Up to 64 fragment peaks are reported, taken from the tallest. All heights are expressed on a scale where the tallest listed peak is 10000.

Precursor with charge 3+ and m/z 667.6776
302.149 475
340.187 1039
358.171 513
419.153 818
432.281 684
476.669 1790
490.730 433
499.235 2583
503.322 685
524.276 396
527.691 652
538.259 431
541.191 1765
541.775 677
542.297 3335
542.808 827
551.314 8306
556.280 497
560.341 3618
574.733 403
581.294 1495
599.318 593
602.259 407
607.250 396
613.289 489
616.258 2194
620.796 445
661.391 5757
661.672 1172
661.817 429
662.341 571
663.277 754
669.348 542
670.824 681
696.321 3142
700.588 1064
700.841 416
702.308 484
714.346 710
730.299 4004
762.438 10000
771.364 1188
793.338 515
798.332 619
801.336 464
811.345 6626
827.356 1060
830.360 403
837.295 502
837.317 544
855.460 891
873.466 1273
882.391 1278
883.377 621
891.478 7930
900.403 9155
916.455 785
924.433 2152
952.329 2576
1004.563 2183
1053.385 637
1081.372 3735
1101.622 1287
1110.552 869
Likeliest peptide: AVNKEGDGEPLETTGATLAK (confidence 0.99)
Modifications: none | Share of listed intensity explained: 59% | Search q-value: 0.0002 | Precursor neutral mass: 2000.011 Da | Stretches of unproven order: A1-E5, T17-K20
Identified fragments: 340.187 = EPL internal | 432.281 = y4 | 499.235 = b10^2+ | 503.322 = y5 | 524.276 = b5-18 | 542.297 = b5 | 542.808 = y11-17^2+ | 551.314 = y11^2+ | 560.341 = y6 | 599.318 = b6 | 661.391 = y7 | 661.672 = prec-18^3+ | 661.817 = b13-18^2+ | 670.824 = b13^2+ | 714.346 = b7 | 762.438 = y8 | 771.364 = b8 | 873.466 = y9-18 | 882.391 = b9-18 | 883.377 = b9-17 | 891.478 = y9 | 900.403 = b9 | 1004.563 = y10 | 1101.622 = y11 | 1110.552 = b11

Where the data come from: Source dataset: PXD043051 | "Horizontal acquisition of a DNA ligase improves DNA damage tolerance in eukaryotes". The sample was sourced from Adineta vaga. Sample details: material: whole animal soluble protein extract. Digestion enzyme: trypsin. Measurements were performed with timsTOF Pro as the instrument.